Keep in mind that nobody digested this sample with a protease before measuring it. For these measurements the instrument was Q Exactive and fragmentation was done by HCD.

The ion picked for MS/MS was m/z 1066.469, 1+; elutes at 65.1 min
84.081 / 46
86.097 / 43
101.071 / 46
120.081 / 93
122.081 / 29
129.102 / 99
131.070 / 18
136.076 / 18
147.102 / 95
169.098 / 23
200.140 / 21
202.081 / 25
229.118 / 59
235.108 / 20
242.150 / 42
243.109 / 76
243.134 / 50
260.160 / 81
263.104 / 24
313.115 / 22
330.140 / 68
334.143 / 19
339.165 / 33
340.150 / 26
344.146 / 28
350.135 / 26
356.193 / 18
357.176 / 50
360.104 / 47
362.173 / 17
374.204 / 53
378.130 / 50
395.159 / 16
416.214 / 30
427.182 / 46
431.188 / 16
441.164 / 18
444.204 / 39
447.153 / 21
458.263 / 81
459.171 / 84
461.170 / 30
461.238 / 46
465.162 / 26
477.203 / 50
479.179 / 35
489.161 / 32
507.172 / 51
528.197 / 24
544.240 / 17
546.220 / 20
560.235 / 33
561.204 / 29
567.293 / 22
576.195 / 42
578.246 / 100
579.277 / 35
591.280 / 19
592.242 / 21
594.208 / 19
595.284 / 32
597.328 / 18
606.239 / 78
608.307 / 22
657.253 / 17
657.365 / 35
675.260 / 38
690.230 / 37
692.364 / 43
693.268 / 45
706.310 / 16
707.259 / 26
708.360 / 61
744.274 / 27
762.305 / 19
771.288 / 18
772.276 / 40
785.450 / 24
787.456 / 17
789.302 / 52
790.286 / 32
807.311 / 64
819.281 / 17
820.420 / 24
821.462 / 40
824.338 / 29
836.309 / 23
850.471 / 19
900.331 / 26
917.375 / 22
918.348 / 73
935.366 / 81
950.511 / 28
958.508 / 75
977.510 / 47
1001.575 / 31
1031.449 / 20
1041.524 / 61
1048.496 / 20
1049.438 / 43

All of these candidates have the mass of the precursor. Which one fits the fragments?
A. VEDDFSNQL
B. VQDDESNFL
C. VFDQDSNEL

It is A, VEDDFSNQL. Matched b and y ion counts: 11 for A, 1 for B and 2 for C.

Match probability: 0.99
Peak identities:
86.10	imm. L/I
101.07	imm. Q
120.08	imm. F
229.12	b2
242.15	y2-H2O
260.16	y2
330.14	int. SNQ
344.15	b3
350.14	int. DFS
356.19	y3-H2O
360.10	int. EDD
374.20	y3
378.13	int. DDF
441.16	b4-H2O
444.20	y4-NH3
459.17	b4
461.24	y4
465.16	int. DDFS
507.17	int. EDDF
578.25	a5
591.28	y5-NH3
606.24	b5
608.31	y5
675.26	b6-H2O
693.27	b6
706.31	y6-NH3
789.30	b7-H2O
790.29	b7-NH3
807.31	b7
917.38	b8-H2O
918.35	b8-NH3
935.37	b8
1049.44	precursor-NH3
Apparently also in the isolation window: SEAKYLQDL (1+, m/z 1066.54): b4 416.21, b5 579.28, b6 692.36, b7 820.42, y7 850.47